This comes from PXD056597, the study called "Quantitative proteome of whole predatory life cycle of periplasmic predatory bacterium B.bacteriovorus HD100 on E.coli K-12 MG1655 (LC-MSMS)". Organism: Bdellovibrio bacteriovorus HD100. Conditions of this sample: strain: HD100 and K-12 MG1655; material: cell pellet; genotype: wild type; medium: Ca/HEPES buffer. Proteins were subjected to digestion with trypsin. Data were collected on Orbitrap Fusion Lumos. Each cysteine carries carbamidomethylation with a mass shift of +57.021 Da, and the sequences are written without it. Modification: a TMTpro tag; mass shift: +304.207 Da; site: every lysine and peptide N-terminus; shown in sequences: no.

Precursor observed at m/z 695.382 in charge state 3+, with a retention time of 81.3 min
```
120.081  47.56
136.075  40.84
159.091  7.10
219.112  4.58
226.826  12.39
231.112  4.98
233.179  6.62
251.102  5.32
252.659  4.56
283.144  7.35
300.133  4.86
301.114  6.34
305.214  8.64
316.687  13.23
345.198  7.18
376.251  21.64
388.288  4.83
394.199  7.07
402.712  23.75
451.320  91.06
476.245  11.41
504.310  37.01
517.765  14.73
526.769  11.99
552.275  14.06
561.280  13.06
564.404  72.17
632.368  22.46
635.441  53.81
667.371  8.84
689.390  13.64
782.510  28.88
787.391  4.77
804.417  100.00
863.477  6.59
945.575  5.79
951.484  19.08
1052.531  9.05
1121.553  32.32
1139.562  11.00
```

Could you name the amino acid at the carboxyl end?
Lysine, written K.

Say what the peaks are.
451.32 → y1 +K
564.40 → y2 +L
635.44 → y3 +A
782.51 → y4 +F
945.58 → y5 +Y
376.25 → b1 +A
504.31 → b2 +Q
632.37 → b3 +Q
689.39 → b4 +G
804.42 → b5 +D
951.48 → b6 +F
1052.53 → b7 +T
1139.56 → b8 +S
787.39 → b5-NH3
1121.55 → b8-H2O
219.11 → FA internal
251.10 → SY internal
301.11 → QGD internal
120.08 → immonium F
136.08 → immonium Y
305.21 → tag ion

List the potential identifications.
1) AQQGDFTSYFALK (firm, 99%)

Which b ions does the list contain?
b1, b2, b3, b4, b5, b6, b7 and b8.

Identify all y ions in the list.
y1, y2, y3, y4 and y5.

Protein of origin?
Uncharacterized protein (Bd3742, Q6MH21), residues 60 to 72.

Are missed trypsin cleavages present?
No.